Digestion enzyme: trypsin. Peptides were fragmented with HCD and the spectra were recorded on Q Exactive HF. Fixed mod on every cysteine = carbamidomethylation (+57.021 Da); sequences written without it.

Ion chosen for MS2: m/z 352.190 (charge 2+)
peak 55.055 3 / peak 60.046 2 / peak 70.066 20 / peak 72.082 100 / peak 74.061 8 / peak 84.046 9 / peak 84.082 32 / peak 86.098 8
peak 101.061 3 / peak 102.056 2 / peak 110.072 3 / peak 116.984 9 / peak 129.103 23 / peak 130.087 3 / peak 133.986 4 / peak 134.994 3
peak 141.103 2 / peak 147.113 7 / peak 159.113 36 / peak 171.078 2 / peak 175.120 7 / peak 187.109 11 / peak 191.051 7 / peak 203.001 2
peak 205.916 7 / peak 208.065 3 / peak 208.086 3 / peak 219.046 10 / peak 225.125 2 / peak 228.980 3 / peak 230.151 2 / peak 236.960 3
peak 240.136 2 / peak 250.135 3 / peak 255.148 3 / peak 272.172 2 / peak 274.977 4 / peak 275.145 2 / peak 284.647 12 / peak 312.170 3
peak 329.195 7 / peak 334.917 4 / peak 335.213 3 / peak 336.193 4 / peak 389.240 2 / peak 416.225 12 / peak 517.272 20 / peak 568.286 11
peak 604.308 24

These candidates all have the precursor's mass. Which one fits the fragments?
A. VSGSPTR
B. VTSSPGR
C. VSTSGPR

Select C (VSTSGPR). The b and y ions that match come to 4 for A, 4 for B and 7 for C.

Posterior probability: 99%
Peak annotations:
* 175.120 = y1
* 272.172 = y2
* 329.195 = y3
* 416.225 = y4
* 517.272 = y5
* 604.308 = y6
* 187.109 = b2
* 255.148 = y2-NH3
* 312.170 = y3-NH3
* 250.135 = y5-H2O++
* 159.113 = a2
* 60.046 = imm S
* 70.066 = imm P
* 72.082 = imm V
* 74.061 = imm T